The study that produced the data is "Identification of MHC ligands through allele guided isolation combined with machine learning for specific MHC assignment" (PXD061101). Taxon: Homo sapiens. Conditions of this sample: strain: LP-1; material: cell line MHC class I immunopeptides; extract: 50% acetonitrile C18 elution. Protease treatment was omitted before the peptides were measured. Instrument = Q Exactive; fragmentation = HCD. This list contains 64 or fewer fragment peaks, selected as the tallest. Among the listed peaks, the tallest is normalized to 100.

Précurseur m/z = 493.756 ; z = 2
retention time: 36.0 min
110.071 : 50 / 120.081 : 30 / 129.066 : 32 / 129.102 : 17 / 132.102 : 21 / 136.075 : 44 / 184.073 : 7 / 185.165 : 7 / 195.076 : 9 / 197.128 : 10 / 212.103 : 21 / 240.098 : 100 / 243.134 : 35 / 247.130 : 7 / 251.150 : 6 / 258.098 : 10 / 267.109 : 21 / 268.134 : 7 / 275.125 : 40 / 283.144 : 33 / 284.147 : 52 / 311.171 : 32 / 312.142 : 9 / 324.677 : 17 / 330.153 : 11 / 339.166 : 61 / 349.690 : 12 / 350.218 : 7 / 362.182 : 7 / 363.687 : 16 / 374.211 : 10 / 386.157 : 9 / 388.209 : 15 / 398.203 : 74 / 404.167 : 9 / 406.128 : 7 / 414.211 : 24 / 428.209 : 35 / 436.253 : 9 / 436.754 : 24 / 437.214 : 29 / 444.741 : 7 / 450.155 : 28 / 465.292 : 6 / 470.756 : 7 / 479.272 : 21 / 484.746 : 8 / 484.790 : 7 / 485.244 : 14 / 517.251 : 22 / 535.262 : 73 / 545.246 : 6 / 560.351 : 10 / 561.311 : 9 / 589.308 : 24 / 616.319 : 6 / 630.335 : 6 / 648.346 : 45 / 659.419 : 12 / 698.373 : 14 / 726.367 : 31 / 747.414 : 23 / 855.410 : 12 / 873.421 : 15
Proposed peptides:
#1 [Gln->pyro-Glu]-QQVLHHEL (99%)
PTMs: cyclisation to pyroglutamate on the N-terminus; Calculated mass: 985.4981 Da; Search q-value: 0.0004; Protein: Protein argonaute-2 (AGO2, Q9UKV8); Location: 677-684; Residues the ladder does not order: Q1-Q2
Labelled peaks:
- 240.098: b2
- 398.203: y3
- 535.262: y4
- 339.166: b3
- 110.071: imm H
- 648.346: y5
- 275.125: int(HH)
- 243.134: y2-H2O
- 428.209: b7^2+
- 311.171: a3
- 726.367: b6
- 589.308: b5
- 747.414: y6
- 517.251: y4-H2O
- 212.103: a2
- 132.102: y1
- 267.109: int(HE)
- 324.677: y5^2+
- 363.687: b6^2+
- 388.209: int(LHH)
- 485.244: prec-NH3^2+
- 698.373: a6
- 855.410: b7
- 374.211: y6^2+
- 404.167: int(HHE)
- 386.157: int(HHE-H2O)
- 561.311: a5
- 484.746: prec-H2O^2+
- 350.218: int(VLH)
- 268.134: y4^2+
- 247.130: int(HH-CO)
- 630.335: y5-H2O
- 251.150: int(LH)